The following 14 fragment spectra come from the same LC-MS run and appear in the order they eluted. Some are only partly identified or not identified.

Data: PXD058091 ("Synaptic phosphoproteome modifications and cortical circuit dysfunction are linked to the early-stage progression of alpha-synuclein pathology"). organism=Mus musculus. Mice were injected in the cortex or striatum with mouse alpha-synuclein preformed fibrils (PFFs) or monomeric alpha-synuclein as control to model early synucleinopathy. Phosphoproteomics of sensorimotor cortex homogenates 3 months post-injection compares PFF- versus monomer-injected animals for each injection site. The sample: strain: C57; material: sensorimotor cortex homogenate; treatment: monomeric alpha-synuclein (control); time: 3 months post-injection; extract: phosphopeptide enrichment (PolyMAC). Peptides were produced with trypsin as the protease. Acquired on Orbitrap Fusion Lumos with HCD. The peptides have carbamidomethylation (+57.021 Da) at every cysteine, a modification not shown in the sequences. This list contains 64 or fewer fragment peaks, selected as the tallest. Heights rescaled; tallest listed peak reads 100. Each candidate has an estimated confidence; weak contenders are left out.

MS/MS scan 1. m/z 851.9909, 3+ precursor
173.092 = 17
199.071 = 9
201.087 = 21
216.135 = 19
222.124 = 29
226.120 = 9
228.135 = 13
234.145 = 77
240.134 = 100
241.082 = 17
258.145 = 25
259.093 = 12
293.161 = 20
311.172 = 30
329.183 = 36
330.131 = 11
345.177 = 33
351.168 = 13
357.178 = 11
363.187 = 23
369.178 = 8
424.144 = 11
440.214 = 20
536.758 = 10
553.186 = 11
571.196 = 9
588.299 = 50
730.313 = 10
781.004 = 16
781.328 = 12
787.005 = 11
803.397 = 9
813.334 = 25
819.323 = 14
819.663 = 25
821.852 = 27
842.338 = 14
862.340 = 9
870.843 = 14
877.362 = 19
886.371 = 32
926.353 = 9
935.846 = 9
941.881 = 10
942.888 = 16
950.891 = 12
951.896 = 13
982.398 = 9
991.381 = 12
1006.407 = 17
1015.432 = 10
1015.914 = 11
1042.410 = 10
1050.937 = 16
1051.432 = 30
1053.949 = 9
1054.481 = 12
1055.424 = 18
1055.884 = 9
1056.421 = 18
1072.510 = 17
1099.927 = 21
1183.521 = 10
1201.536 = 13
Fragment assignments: y3-H2O^2 = 173.092; AE internal = 201.087; y2-H2O = 216.135; PQ internal = 226.120; y2 = 234.145; b2-H2O = 240.134; EE-H2O internal = 241.082; b2 = 258.145; EE internal = 259.093; b3-H2O = 311.172; b3 = 329.183; AEE internal = 330.131; y3-H2O = 345.177; y3 = 363.187; b4-H2O = 440.214; y10-H3PO4^2 = 536.758; y5 = 588.299; y13-H3PO4^2 = 730.313; b8-NH3 = 813.334; parent-H3PO4^3 = 819.323; parent-H3PO4^3+i = 819.663; y16-H3PO4^2 = 870.843; y10-H3PO4 = 1072.510; y20-H3PO4^2 = 1099.927; y11-H3PO4 = 1201.536
Leading candidate: EKAEEEGGS[+79.9663]EEEGSDRS[+79.9663]PQESK (prob. 75%); or EKAEEEGGS[+79.9663]EEEGS[+79.9663]DRSPQESK (prob. 15%)
Protein's organism: Mus musculus | Precursor neutral mass: 2552.951 Da

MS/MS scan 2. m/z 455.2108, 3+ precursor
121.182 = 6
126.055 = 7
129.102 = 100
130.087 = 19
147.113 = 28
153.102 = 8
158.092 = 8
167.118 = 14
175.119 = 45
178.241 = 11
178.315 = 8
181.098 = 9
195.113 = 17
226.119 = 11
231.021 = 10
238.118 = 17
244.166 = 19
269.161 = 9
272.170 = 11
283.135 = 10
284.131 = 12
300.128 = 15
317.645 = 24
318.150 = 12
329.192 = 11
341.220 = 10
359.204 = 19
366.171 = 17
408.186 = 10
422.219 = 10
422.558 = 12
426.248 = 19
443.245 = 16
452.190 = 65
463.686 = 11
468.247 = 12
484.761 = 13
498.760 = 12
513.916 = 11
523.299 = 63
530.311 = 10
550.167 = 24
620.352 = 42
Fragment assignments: y1-NH3 = 158.092; y1 = 175.119; y3 = 329.192; y7^2 = 359.204; parent-H3PO4^3 = 422.558; y4 = 426.248; y9^2 = 443.245; b5-H3PO4 = 452.190; y5 = 523.299; b5 = 550.167; y6 = 620.352
Leading candidate: HS[+79.9663]SSAPPPPPPGR (prob. 55%); or HSSS[+79.9663]APPPPPPGR (prob. 25%); or HSS[+79.9663]SAPPPPPPGR (prob. 20%)
Protein's organism: Mus musculus | Precursor neutral mass: 1362.611 Da

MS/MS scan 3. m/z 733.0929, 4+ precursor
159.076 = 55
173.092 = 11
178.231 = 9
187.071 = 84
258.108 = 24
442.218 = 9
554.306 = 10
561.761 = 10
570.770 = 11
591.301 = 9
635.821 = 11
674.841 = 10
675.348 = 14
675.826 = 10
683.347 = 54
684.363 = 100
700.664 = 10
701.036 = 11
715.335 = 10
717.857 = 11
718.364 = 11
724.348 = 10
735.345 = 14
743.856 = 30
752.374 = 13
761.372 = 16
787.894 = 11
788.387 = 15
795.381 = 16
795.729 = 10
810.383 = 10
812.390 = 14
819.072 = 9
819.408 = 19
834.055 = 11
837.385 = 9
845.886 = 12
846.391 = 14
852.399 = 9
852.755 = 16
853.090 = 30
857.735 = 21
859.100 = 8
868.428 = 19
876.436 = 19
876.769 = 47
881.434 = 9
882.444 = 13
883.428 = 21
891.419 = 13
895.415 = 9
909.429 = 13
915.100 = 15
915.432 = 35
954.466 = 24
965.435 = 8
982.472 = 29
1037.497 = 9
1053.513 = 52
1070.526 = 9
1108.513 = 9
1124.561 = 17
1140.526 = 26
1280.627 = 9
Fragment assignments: a2 = 159.076; AT internal = 173.092; b2 = 187.071; b3 = 258.108; y5 = 554.306; b12-H2O^2 = 561.761; b12^2 = 570.770; y11^2 = 591.301; y13-NH3^2 = 674.841; y13-NH3^2+i = 675.348; y6 = 683.347; b7 = 715.335; y14-H3PO4^2 = 717.857; y14-H3PO4^2+i = 718.364; y15-H3PO4^2 = 761.372; b8 = 812.390; y24^3 = 834.055; y16^2 = 845.886; y16^2+i = 846.391; y25^3 = 857.735; y8 = 868.428; y26^3 = 891.419; y17^2 = 895.415; y27^3 = 915.100; y27^3+i = 915.432; y9-NH3 = 965.435; y9 = 982.472; y10 = 1053.513; b12 = 1140.526
Leading candidate: GEATAERPGEAAVASS[+79.9663]PSKANGQENGHVK (prob. 80%); or GEATAERPGEAAVASSPS[+79.9663]KANGQENGHVK (prob. 10%)
Protein's organism: Mus musculus | Precursor neutral mass: 2928.342 Da

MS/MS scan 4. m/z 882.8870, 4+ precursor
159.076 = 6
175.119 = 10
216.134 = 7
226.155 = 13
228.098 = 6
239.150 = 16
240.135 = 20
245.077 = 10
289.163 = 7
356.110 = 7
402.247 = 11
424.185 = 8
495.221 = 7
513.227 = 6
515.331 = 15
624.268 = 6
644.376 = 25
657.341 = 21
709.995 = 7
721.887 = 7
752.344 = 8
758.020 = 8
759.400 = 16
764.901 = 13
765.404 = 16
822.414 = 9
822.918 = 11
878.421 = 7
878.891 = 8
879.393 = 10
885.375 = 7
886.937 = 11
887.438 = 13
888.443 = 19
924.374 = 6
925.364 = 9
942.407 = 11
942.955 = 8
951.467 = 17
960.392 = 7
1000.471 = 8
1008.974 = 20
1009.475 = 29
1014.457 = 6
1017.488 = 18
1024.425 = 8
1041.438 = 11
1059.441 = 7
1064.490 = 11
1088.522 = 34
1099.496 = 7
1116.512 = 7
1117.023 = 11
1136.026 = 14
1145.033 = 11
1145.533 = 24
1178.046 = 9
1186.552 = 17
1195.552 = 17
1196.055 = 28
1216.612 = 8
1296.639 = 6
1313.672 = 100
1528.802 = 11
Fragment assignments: y1 = 175.119; KS internal = 216.134; KP internal = 226.155; b2-H2O = 239.150; b2-NH3 = 240.135; ED internal = 245.077; y2 = 289.163; y3 = 402.247; b5-NH3 = 513.227; y4 = 515.331; y5 = 644.376; y11^2 = 657.341; y6 = 759.400; y13^2 = 764.901; y13^2+i = 765.404; y14^2 = 822.414; y14^2+i = 822.918; y15-NH3^2 = 878.421; y15^2 = 886.937; y15^2+i = 887.438; y7 = 888.443; y16-NH3^2 = 942.955; y16^2 = 951.467; b9 = 960.392; y8-NH3 = 1000.471; y17^2 = 1008.974; y17^2+i = 1009.475; y8 = 1017.488; b10-H2O = 1041.438; y18-NH3^2 = 1064.490; y9 = 1088.522; y19^2 = 1116.512; y19^2+i = 1117.023; y20-H2O^2 = 1136.026; y20^2 = 1145.033; y20^2+i = 1145.533; y21-H3PO4^2 = 1186.552; y10 = 1216.612; y11-NH3 = 1296.639; y11 = 1313.672; y13 = 1528.802
Leading candidate: QKSDAEEDGVT[+79.9663]GSQDEEDSKPKAEEDEILNR (prob. 45%); or QKSDAEEDGVTGS[+79.9663]QDEEDSKPKAEEDEILNR (prob. 35%); or QKS[+79.9663]DAEEDGVTGSQDEEDSKPKAEEDEILNR (prob. 20%)
Protein's organism: Mus musculus | Precursor neutral mass: 3527.519 Da

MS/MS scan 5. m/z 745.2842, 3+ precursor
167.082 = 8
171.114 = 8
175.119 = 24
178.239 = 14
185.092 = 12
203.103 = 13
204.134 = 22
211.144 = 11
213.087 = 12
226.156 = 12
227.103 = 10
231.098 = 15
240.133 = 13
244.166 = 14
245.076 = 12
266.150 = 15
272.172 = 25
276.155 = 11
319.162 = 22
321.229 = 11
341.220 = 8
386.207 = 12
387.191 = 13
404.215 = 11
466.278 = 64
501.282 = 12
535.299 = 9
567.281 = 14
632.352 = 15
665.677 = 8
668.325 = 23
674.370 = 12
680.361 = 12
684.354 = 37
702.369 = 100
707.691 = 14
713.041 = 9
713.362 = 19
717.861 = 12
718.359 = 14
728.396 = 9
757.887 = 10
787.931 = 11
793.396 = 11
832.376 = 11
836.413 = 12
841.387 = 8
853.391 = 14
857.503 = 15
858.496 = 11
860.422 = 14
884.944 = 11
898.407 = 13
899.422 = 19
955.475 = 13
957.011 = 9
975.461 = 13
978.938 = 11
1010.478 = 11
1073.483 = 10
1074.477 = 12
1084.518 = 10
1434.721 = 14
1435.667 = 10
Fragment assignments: y2 = 276.155; y3-H2O = 386.207; y3-NH3 = 387.191; y3 = 404.215; y4 = 567.281; y5 = 668.325; y7 = 898.407
Leading candidate: LTS[+79.9663]IGS[+79.9663]DEDEETETYQEK (prob. 30%); or LT[+79.9663]S[+79.9663]IGSDEDEETETYQEK (prob. 30%); or LT[+79.9663]SIGS[+79.9663]DEDEETETYQEK (prob. 25%)
Precursor neutral mass: 2232.831 Da

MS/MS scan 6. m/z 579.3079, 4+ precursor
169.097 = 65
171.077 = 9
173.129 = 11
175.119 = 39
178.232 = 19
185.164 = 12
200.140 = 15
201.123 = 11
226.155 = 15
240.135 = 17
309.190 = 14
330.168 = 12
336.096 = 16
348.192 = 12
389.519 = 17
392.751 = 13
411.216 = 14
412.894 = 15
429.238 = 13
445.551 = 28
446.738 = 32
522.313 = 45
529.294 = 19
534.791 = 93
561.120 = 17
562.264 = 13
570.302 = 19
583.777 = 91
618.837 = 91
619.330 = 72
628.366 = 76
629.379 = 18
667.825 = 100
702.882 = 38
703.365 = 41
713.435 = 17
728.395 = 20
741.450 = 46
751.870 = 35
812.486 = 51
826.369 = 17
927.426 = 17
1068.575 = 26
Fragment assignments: AP internal = 169.097; y1 = 175.119; b2 = 200.140; APA internal = 240.135; SEL internal = 330.168; y10^3 = 389.519; SELV internal = 429.238; y12^3 = 445.551; y4 = 522.313; b5 = 529.294; y10-H3PO4^2 = 534.791; y11-H3PO4^2 = 570.302; y10^2 = 583.777; y12-H3PO4^2 = 618.837; b6 = 628.366; y12^2 = 667.825; y14-H3PO4^2 = 702.882; y6-H3PO4 = 728.395; b7 = 741.450; y14^2 = 751.870; b8 = 812.486; y6 = 826.369; y7 = 927.426; y10-H3PO4 = 1068.575
Leading candidate: AKSELVLAPAPAPAATHS[+79.9663]PLHR (prob. 98%)
Cleavages seen: 11 of 21 | Protein's organism: Mus musculus | Precursor neutral mass: 2313.202 Da | Order not shown by the fragments: A1-K2, S3-L5, P9-A10, P11-A12, P13-A15, H17-S18, P19-H21

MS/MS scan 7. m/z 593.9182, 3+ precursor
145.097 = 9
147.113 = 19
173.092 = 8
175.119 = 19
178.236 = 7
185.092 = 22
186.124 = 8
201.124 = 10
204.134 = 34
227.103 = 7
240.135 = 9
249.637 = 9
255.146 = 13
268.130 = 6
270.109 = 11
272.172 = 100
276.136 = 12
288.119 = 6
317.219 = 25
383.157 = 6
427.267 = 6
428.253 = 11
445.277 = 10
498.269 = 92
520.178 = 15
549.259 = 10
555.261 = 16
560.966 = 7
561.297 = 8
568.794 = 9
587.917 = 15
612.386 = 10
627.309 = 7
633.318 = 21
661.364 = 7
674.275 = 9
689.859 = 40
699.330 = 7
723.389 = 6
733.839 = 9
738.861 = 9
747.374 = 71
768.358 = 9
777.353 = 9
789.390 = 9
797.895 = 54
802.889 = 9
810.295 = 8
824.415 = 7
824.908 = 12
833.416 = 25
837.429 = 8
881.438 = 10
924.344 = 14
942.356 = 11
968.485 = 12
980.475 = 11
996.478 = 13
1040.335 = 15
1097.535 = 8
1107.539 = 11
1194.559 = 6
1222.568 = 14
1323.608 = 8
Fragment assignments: y1 = 147.113; y2-H2O = 186.124; y2 = 204.134; y3 = 317.219; y4-H2O = 427.267; y4-NH3 = 428.253; y4 = 445.277; b9-H2O^2 = 520.178; parent-H2O^3 = 587.917; y12^2 = 699.330; y6 = 723.389; y13-H3PO4^2 = 733.839; y14-H3PO4^2 = 777.353; y7 = 837.429; b9-NH3 = 1040.335
Leading candidate: QSS[+79.9663]SSRDDNMFQIGK (prob. 80%); or QS[+79.9663]SSSRDDNMFQIGK (prob. 10%); or QSSS[+79.9663]SRDDNMFQIGK (prob. 5%)
Protein's organism: Mus musculus | Precursor neutral mass: 1778.733 Da

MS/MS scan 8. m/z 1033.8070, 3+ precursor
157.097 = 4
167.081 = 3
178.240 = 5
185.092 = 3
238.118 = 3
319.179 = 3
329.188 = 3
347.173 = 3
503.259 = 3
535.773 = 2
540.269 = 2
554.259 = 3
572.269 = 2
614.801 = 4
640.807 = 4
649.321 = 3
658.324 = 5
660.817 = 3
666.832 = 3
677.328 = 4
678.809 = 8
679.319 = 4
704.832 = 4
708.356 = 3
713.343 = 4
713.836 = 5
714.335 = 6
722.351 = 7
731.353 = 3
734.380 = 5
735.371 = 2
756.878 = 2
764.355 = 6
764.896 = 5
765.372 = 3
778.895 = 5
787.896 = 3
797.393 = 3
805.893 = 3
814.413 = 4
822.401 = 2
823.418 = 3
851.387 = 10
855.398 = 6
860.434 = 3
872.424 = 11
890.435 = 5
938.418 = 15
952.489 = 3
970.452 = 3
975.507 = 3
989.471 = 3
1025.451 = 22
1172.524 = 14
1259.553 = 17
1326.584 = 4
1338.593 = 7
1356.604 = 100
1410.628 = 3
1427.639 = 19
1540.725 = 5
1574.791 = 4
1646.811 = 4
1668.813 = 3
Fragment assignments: SP-CO internal = 157.097; SP-H2O internal = 167.081; SP internal = 185.092; y5 = 503.259; PTASSQ internal = 572.269; y7 = 677.328; y14^2 = 678.809; b14-H3PO4^2 = 731.353; PKEELH internal = 734.380; y8 = 764.355; b15-H3PO4^2 = 787.896; b16-H3PO4^2 = 823.418; y9 = 851.387; b8-H3PO4 = 890.435; y10 = 938.418; y11 = 1025.451; y12 = 1172.524; y13 = 1259.553; b12-H2O = 1326.584; y14-H2O = 1338.593; y14 = 1356.604; y15-NH3 = 1410.628; y15 = 1427.639; y16 = 1540.725; b15-H3PO4 = 1574.791
Leading candidate: S[+79.9663]SPKEELHPTASSQLAPSFSSSSSSSSGPR (prob. 45%); or SS[+79.9663]PKEELHPTASSQLAPSFSSSSSSSSGPR (prob. 35%)
Precursor neutral mass: 3098.399 Da

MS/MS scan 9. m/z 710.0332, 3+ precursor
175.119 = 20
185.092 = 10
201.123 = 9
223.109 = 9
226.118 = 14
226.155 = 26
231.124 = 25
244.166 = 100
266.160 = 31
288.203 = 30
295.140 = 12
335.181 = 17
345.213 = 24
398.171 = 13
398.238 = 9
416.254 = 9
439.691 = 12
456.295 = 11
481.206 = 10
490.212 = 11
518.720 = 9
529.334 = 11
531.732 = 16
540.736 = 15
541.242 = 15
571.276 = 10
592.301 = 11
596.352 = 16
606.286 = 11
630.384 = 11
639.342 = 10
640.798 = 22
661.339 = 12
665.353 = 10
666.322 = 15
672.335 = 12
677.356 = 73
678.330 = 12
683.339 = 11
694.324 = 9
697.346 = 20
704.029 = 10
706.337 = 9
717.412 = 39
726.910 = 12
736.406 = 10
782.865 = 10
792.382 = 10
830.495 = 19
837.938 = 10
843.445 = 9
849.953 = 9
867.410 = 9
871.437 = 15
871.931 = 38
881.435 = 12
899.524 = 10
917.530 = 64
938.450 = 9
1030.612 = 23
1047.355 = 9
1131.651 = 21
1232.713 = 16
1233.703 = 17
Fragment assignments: LS internal = 201.123; PQ internal = 226.118; y2-H2O = 226.155; y2 = 244.166; b2 = 266.160; b3-H3PO4 = 335.181; y3 = 345.213; b6^2 = 398.171; y4-H2O = 398.238; y4 = 416.254; b7-H2O^2 = 439.691; b8-H2O^2 = 490.212; y5 = 529.334; b9-H2O^2 = 540.736; b9-H2O^2+i = 541.242; b10^2 = 606.286; y6 = 630.384; b11-H2O^2 = 640.798; PQHTTT internal = 666.322; b6-H3PO4 = 697.346; parent-H2O^3 = 704.029; b12^2 = 706.337; y7 = 717.412; y14-H2O^2 = 726.910; y8 = 830.495; b16-H3PO4^2 = 843.445; y9-H2O = 899.524; y9 = 917.530; y10 = 1030.612; y11 = 1131.651; y12 = 1232.713
Leading candidate: KHS[+79.9663]PQHTTTLSLSTLATPK (prob. 99%)
Cleavages seen: 13 of 18 | Protein's organism: Mus musculus | Precursor neutral mass: 2127.078 Da | Order not shown by the fragments: K1-H2, S3-H6, P18-K19

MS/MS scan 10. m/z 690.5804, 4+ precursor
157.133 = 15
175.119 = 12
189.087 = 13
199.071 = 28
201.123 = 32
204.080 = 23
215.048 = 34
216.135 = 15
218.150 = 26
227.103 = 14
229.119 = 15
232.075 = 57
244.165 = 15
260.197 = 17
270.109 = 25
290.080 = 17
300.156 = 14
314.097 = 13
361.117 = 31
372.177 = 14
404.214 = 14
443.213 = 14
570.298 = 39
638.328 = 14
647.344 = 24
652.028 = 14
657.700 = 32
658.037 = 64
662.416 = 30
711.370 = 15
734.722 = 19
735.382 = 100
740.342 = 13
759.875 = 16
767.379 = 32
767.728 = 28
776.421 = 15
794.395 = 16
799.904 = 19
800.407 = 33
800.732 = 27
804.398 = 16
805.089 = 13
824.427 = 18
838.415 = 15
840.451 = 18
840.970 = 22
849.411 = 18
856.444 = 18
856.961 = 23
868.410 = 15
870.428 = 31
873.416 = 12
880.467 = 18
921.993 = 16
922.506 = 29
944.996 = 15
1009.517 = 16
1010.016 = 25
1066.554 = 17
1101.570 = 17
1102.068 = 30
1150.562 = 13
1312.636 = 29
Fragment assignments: y2-NH3 = 201.123; a2 = 204.080; y2 = 218.150; b2 = 232.075; EVA internal = 300.156; b3 = 361.117; LEE internal = 372.177; y4 = 404.214; ALEE internal = 443.213; y6 = 638.328; y7 = 735.382; b19^3 = 740.342; y14-H3PO4^2 = 759.875; y20^3 = 767.379; y21^3 = 800.407; y8-H3PO4 = 804.398; y16-H3PO4^2 = 880.467; y17-H3PO4^2 = 944.996; y18-H3PO4^2 = 1009.517; y18-H3PO4^2+i = 1010.016; y20-H3PO4^2 = 1101.570; y20-H3PO4^2+i = 1102.068; y20^2 = 1150.562
Leading candidate: ACEVALEEIKVETEKQS[+79.9663]PPHGEAK (prob. 95%)
Cleavages seen: 8 of 23 | Protein's organism: Mus musculus | Precursor neutral mass: 2758.292 Da | Order not shown by the fragments: A1-C2, A5-S17, G21-E22, A23-K24

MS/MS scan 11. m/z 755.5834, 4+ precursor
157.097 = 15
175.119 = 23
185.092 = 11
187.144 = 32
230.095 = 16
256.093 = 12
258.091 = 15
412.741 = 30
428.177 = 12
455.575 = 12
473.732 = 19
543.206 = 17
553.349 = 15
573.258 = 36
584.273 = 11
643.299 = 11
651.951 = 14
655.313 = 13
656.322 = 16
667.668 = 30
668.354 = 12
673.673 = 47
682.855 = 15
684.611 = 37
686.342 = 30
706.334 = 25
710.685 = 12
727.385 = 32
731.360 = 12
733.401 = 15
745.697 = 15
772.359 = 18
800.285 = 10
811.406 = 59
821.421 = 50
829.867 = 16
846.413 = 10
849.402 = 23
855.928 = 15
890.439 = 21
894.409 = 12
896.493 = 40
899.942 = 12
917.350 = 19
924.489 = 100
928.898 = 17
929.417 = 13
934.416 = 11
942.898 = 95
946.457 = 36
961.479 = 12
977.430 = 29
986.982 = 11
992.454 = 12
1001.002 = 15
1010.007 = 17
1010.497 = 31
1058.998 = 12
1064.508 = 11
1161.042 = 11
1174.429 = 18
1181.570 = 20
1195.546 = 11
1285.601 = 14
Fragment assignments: y1 = 175.119; b3-H2O = 256.093; y7^2 = 473.732; y4 = 573.258; y5 = 686.342; y13^2 = 821.421; y6 = 849.402; y14-H3PO4^2 = 855.928; y7 = 946.457
Leading candidate: ASDSGPSSSSSSSSS[+79.9663]PPRTPFPYITCHR (prob. 55%); or AS[+79.9663]DSGPSSSSSSSSSPPRTPFPYITCHR (prob. 10%)
Precursor neutral mass: 3018.304 Da

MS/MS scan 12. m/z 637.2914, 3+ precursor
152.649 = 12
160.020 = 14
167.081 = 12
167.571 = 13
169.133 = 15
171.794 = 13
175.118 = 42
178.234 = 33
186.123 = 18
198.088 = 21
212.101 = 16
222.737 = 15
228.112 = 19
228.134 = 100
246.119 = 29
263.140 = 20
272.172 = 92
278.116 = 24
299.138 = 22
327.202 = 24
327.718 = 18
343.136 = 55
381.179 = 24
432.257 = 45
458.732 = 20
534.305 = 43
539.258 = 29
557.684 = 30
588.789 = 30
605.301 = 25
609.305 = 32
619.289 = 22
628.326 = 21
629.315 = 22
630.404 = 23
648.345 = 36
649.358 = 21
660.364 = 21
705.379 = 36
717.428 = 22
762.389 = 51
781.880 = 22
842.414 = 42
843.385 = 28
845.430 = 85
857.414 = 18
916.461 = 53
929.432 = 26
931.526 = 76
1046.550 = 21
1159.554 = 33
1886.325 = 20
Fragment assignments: y1 = 175.118; y3^2 = 186.123; b2 = 228.134; y2 = 272.172; b3 = 327.202; y9-H3PO4^2 = 458.732; y4 = 534.305; y5 = 648.345; y7 = 762.389; y8-H3PO4 = 845.430; y9-H3PO4 = 916.461; y11-H3PO4 = 1159.554
Leading candidate: INVYYNEAT[+79.9663]GGNYVPR (prob. 99%)
Cleavages seen: 8 of 15 | Protein's organism: Mus musculus | Precursor neutral mass: 1908.852 Da | Order not shown by the fragments: I1-N2, Y4-T9

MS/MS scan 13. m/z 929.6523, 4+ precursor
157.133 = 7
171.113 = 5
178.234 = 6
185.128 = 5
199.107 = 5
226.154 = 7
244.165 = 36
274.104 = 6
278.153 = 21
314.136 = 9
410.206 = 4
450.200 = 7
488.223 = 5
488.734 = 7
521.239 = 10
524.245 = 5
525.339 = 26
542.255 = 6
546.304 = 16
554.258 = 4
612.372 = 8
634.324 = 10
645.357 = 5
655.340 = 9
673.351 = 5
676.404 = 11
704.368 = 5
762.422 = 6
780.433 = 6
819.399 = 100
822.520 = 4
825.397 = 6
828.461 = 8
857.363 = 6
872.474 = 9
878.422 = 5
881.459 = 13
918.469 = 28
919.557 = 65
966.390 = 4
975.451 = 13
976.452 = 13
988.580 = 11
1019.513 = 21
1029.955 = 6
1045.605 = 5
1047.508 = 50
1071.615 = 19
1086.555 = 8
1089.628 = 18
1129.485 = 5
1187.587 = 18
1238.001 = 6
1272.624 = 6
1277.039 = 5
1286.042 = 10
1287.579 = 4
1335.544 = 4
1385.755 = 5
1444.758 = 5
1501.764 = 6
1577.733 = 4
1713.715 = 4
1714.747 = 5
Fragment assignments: TGD internal = 274.104; y2 = 278.153; PTD internal = 314.136; b7^2 = 410.206; y4 = 450.200; y5 = 521.239; b4 = 546.304; y6 = 634.324; b6 = 704.368; y7 = 762.422; b7 = 819.399; y15-H3PO4^2 = 857.363; b8 = 918.469; y25^3 = 966.390; a9 = 1019.513; b9 = 1047.508; y20-H3PO4^2 = 1129.485; y23-H3PO4^2 = 1286.042
Leading candidate: REFITGDVEPTDAESAWHS[+79.9663]ENEEEDKLAGDMK (prob. 70%); or REFITGDVEPTDAES[+79.9663]AWHSENEEEDKLAGDMK (prob. 20%)
Protein's organism: Mus musculus | Precursor neutral mass: 3714.580 Da

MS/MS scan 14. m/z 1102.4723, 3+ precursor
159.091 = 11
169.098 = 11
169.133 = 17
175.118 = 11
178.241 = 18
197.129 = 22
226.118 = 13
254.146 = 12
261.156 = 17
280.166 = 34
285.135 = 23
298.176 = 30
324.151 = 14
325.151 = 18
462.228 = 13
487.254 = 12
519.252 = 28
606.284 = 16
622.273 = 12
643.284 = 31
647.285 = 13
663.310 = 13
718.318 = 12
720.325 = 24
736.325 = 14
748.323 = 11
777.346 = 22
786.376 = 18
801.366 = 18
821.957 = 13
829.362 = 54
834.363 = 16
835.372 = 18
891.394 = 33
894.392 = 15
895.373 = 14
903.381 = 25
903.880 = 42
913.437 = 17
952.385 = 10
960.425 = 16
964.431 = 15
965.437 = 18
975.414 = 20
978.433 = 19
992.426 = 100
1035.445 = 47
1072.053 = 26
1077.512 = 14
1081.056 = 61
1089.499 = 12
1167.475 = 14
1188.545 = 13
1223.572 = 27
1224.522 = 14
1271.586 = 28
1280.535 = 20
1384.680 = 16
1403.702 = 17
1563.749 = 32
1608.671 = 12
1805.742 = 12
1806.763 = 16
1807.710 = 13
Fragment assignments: immonium W = 159.091; PV-CO internal = 169.133; PV internal = 197.129; y3 = 261.156; b2 = 285.135; y6 = 462.228; y7 = 519.252; y8 = 606.284; b5 = 643.284; y9 = 663.310; y10 = 720.325; y11 = 777.346; a6 = 801.366; b6 = 829.362; y12 = 834.363; y13 = 891.394; y25-H2O^2 = 903.381; y25-NH3^2 = 903.880; y14-H2O = 960.425; a7 = 964.431; a7+i = 965.437; b7-NH3 = 975.414; y14 = 978.433; b7 = 992.426; y15 = 1035.445; b9 = 1188.545; b10-H3PO4 = 1271.586; y18 = 1280.535; b11-H3PO4 = 1384.680; y25-H2O = 1805.742; b15-H2O = 1806.763
Leading candidate: HFTEQWYPVT[+79.9663]LPTGSGGSGGMGSGGGGGSGGGSGGK (prob. 35%); or HFTEQWYPVTLPTGS[+79.9663]GGSGGMGSGGGGGSGGGSGGK (prob. 30%); or HFTEQWYPVTLPT[+79.9663]GSGGSGGMGSGGGGGSGGGSGGK (prob. 20%); or HFTEQWYPVTLPTGSGGS[+79.9663]GGMGSGGGGGSGGGSGGK (prob. 15%)
Protein's organism: Mus musculus | Precursor neutral mass: 3304.395 Da